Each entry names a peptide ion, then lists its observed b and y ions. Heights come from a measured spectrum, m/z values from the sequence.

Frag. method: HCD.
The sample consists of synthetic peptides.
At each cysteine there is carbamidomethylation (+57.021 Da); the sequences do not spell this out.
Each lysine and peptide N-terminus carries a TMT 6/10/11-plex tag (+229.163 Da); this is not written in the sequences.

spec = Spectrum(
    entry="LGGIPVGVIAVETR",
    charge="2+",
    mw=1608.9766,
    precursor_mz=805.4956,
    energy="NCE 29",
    mass_to_charge=np.array([175.119, 276.167, 343.254, 400.276, 405.209, 457.297, 570.381, 575.315, 688.399, 766.502, 844.489, 922.592, 1040.610, 1106.714, 1153.694, 1205.782, 1210.715, 1267.737, 1334.824, 1435.872]),
    relInt=np.array([8, 49, 34, 9, 4, 20, 92, 4, 5, 7, 10, 12, 100, 7, 5, 6, 6, 26, 19, 5]),
    assignment=["y_1", "y_2", "b_1", "b_2", "y_3", "b_3", "b_4", "y_5", "y_6", "b_6", "y_8", "b_8", "y_10", "b_10", "y_11", "b_11", "y_12", "y_13", "b_12", "b_13"]
)

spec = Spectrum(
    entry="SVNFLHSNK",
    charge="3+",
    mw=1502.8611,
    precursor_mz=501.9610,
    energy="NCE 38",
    mass_to_charge=np.array([317.202, 357.708, 376.276, 416.271, 464.266, 490.319, 507.782, 530.314, 577.351, 677.382, 714.410, 790.466, 827.494]),
    relInt=np.array([10, 19, 22, 21, 3, 30, 2, 100, 87, 76, 23, 28, 2]),
    assignment=["b_1", "y_4++", "y_1", "b_2", "b_6++", "y_2", "b_7++", "b_3", "y_3", "b_4", "y_4", "b_5", "y_5"]
)

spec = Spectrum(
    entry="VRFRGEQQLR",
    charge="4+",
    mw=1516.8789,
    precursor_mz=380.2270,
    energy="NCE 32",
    mass_to_charge=np.array([175.119, 243.174, 263.508, 288.203, 316.708, 325.529, 329.239, 368.215, 410.902, 416.262, 423.269, 448.596, 487.790, 517.281, 544.320, 551.820, 615.849, 632.408, 672.391, 673.363, 730.384]),
    relInt=np.array([100, 24, 6, 54, 5, 25, 9, 20, 41, 39, 5, 16, 56, 19, 23, 37, 16, 3, 8, 10, 15]),
    assignment=["y_1", "b_2++", "b_4+++", "y_2", "b_3++", "b_6+++", "b_1", "b_7+++", "b_8+++", "y_3", "b_5++", "b_9+++", "b_6++", "y_8++", "y_4", "b_7++", "b_8++", "b_3", "b_9++", "y_5", "y_6"]
)

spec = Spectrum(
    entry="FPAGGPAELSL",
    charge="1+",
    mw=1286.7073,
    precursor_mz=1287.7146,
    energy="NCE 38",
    mass_to_charge=np.array([219.134, 377.239, 474.291, 545.328, 602.350, 629.350, 659.371, 756.424, 827.461, 911.483, 956.504, 1069.588, 1156.620]),
    relInt=np.array([3, 100, 18, 25, 20, 3, 23, 3, 11, 6, 22, 4, 2]),
    assignment=["y_2", "b_1", "b_2", "b_3", "b_4", "y_6", "b_5", "b_6", "b_7", "y_10", "b_8", "b_9", "b_10"]
)

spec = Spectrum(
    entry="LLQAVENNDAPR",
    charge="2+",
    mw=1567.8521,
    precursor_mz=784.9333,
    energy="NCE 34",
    mass_to_charge=np.array([175.119, 272.172, 343.209, 343.254, 456.338, 584.397, 655.434, 686.322, 754.502, 815.364, 883.545, 914.433, 985.470, 997.588, 1113.528, 1226.658, 1297.695]),
    relInt=np.array([37, 16, 100, 53, 32, 32, 26, 16, 21, 11, 16, 5, 21, 5, 21, 63, 11]),
    assignment=["y_1", "y_2", "y_3", "b_1", "b_2", "b_3", "b_4", "y_6", "b_5", "y_7", "b_6", "y_8", "y_9", "b_7", "y_10", "b_9", "b_10"]
)

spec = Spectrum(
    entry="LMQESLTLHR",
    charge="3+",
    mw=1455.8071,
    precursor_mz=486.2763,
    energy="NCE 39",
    mass_to_charge=np.array([156.593, 175.119, 213.135, 263.658, 312.178, 343.254, 425.262, 474.295, 526.310, 602.353, 639.394, 641.855, 726.426, 731.396, 818.428, 855.468]),
    relInt=np.array([3, 69, 4, 4, 29, 100, 31, 97, 97, 58, 35, 3, 35, 36, 25, 13]),
    assignment=["y_2++", "y_1", "y_3++", "y_4++", "y_2", "b_1", "y_3", "b_2", "y_4", "b_3", "y_5", "b_9++", "y_6", "b_4", "b_5", "y_7"]
)

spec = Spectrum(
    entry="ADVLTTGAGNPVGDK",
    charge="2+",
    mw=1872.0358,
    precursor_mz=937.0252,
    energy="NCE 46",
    mass_to_charge=np.array([301.207, 376.276, 416.234, 491.303, 515.303, 548.324, 628.387, 647.393, 729.434, 744.445, 887.504]),
    relInt=np.array([12, 22, 100, 2, 25, 8, 12, 1, 3, 5, 2]),
    assignment=["b_1", "y_1", "b_2", "y_2", "b_3", "y_3", "b_4", "y_4", "b_5", "y_5", "b_7"]
)

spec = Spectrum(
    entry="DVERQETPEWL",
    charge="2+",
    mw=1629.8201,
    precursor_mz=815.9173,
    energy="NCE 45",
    mass_to_charge=np.array([132.102, 318.181, 345.197, 429.238, 444.266, 493.759, 544.277, 573.308, 592.809, 643.822, 657.330, 729.409, 857.468, 986.510, 1286.638, 1313.653]),
    relInt=np.array([4, 16, 100, 9, 45, 28, 15, 54, 5, 14, 17, 22, 3, 10, 11, 4]),
    assignment=["y_1", "y_2", "b_1", "b_5++", "b_2", "b_6++", "y_4", "b_3", "b_8++", "y_10++", "b_9++", "b_4", "b_5", "b_6", "y_10", "b_9"]
)

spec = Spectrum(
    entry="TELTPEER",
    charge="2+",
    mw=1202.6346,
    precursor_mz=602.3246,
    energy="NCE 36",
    mass_to_charge=np.array([175.119, 304.162, 331.218, 460.260, 530.257, 573.345, 631.305, 674.392, 744.389, 771.445, 873.431, 900.488, 1029.530]),
    relInt=np.array([56, 100, 12, 32, 14, 36, 8, 72, 19, 2, 15, 51, 20]),
    assignment=["y_1", "y_2", "b_1", "b_2", "y_4", "b_3", "y_5", "b_4", "y_6", "b_5", "y_7", "b_6", "b_7"]
)

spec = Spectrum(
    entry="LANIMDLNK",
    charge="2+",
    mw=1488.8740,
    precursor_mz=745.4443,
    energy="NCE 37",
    mass_to_charge=np.array([343.254, 376.276, 414.291, 490.319, 528.334, 603.403, 641.418, 718.430, 772.459, 849.470, 887.486, 962.554, 1000.570, 1076.597, 1114.613, 1147.634]),
    relInt=np.array([80, 45, 51, 40, 81, 93, 47, 34, 26, 53, 100, 19, 21, 29, 16, 43]),
    assignment=["b_1", "y_1", "b_2", "y_2", "b_3", "y_3", "b_4", "y_4", "b_5", "y_5", "b_6", "y_6", "b_7", "y_7", "b_8", "y_8"]
)

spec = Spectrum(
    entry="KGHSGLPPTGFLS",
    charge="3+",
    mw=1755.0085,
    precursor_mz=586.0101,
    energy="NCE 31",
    mass_to_charge=np.array([106.050, 219.134, 391.258, 434.774, 463.285, 519.827, 568.353, 616.879, 667.403, 695.914, 718.377, 769.448, 1038.646]),
    relInt=np.array([1, 18, 1, 1, 4, 70, 18, 1, 10, 100, 3, 73, 13]),
    assignment=["y_1", "y_2", "b_3++", "b_4++", "b_5++", "b_6++", "b_7++", "b_8++", "b_9++", "b_10++", "y_7", "b_11++", "b_6"]
)

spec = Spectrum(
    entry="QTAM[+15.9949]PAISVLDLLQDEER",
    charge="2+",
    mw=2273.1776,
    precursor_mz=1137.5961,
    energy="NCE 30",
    mass_to_charge=np.array([175.119, 304.162, 358.229, 433.204, 459.276, 530.314, 548.231, 676.290, 677.349, 789.374, 845.439, 902.458, 958.523, 1017.485, 1045.555, 1130.569, 1144.623, 1229.637, 1257.707, 1316.669, 1372.734, 1429.753, 1485.818, 1500.790, 1597.843, 1726.961, 1744.879, 1815.916, 1841.988, 1916.963, 1971.031]),
    relInt=np.array([19, 17, 43, 36, 27, 48, 8, 7, 60, 11, 11, 84, 32, 15, 6, 24, 6, 10, 6, 43, 25, 15, 5, 5, 100, 5, 10, 7, 7, 10, 2]),
    assignment=["y_1", "y_2", "b_1", "y_3", "b_2", "b_3", "y_4", "y_5", "b_4", "y_6", "b_6", "y_7", "b_7", "y_8", "b_8", "y_9", "b_9", "y_10", "b_10", "y_11", "b_11", "y_12", "b_12", "y_13", "y_14", "b_14", "y_15", "y_16", "b_15", "y_17", "b_16"]
)